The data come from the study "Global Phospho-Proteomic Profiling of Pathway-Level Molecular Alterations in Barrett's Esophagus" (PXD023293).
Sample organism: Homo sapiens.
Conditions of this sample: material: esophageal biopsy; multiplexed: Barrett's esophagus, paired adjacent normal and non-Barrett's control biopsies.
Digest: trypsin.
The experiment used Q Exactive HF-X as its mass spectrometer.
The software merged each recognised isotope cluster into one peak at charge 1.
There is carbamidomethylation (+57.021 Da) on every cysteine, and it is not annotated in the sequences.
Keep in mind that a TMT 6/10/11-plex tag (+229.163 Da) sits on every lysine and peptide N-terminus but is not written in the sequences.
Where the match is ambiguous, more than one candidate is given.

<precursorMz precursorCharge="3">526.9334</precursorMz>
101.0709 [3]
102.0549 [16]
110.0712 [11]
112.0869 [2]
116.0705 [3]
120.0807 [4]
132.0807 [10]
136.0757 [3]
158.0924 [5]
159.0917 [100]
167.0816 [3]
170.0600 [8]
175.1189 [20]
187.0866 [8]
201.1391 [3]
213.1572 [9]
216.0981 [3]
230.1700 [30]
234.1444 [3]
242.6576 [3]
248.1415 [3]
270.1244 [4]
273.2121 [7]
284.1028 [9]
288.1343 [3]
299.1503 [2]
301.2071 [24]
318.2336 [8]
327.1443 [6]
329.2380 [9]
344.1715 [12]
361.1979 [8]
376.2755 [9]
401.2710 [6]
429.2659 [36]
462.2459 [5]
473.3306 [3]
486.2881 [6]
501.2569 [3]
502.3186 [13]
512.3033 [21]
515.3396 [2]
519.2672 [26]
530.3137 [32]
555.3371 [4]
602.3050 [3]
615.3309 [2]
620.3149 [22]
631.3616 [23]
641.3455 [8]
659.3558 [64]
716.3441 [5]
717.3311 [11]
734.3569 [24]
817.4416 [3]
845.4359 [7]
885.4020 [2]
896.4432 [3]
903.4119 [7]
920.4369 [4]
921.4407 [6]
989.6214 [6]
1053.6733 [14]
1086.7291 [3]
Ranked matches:
- AQTEWNTGTWR (prob. 0.99)
Mods: only the fixed ones
Molecular formula: C67[13C]4H104N19[15N]O21
Monoisotopic mass: 1577.7789 Da
Error: -0.4 ppm
Cleavages seen: 10 of 10
Protein: Secretory carrier-associated membrane protein 4 (SCAMP4, Q969E2)
Species: Homo sapiens
Measured neutral mass: 1577.778 Da
Order taken from the database: none
Peak identities: 101.07 is immonium Q, 102.05 is immonium E, 112.09 is immonium R-NH3, 158.09 is y(1)-NH3+, 159.09 is immonium W, 175.12 is y(1)+, 216.10 is int(NT), 230.17 is tag ion, 270.12 is int(TW-H2O), 273.21 is a(1)+, 288.13 is int(TW), 301.21 is b(1)+, 344.17 is y(2)-NH3+, 361.20 is y(2)+, 401.27 is a(2)+, 429.27 is b(2)+, 462.25 is y(3)+, 501.26 is y(4)-H2O+, 502.32 is a(3)+, 512.30 is b(3)-H2O+, 519.27 is y(4)+, 530.31 is b(3)+, 602.31 is y(5)-H2O+, 620.31 is y(5)+, 631.36 is a(4)+, 641.35 is b(4)-H2O+, 659.36 is b(4)+, 716.34 is y(6)-H2O+, 717.33 is y(6)-NH3+, 734.36 is y(6)+, 817.44 is a(5)+, 845.44 is b(5)+, 903.41 is y(7)-NH3+, 920.44 is y(7)+